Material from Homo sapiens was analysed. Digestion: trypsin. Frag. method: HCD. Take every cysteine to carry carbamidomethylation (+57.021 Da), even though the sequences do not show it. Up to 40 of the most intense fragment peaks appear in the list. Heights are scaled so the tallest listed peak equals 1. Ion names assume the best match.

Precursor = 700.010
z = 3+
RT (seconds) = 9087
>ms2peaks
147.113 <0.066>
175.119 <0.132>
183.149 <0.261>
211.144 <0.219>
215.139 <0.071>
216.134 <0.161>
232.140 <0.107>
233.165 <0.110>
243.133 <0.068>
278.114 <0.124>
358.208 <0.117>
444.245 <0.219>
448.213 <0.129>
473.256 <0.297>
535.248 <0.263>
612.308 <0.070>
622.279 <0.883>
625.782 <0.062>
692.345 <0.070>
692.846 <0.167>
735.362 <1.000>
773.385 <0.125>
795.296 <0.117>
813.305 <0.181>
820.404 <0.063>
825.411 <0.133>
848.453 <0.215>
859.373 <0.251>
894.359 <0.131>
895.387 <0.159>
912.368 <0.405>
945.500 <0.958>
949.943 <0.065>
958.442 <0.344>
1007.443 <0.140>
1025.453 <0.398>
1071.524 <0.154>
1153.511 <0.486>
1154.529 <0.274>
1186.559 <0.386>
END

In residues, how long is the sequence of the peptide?
The peptide has 19 residues.

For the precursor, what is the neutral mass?
2097.008 Da, obtained as 3 × (m/z − 1.00728).

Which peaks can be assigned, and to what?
{"y1": 175.12, "y2": 232.14, "y4": 448.21, "y5": 535.25, "y6": 622.28, "y7": 735.36, "y8": 848.45, "y9": 945.50, "y9++": 473.26, "b7": 813.31, "b8": 912.37, "b9": 1025.45, "b10": 1153.51, "b11++": 625.78, "b7-H2O": 795.30, "b8-H2O": 894.36, "b9-H2O": 1007.44, "b14-H2O++": 773.39, "internal-PL-CO": 183.15, "internal-PL": 211.14}

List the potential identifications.
EDQSSHEVLQPLLSSSEGR 99%

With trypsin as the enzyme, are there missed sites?
Missed sites: 0.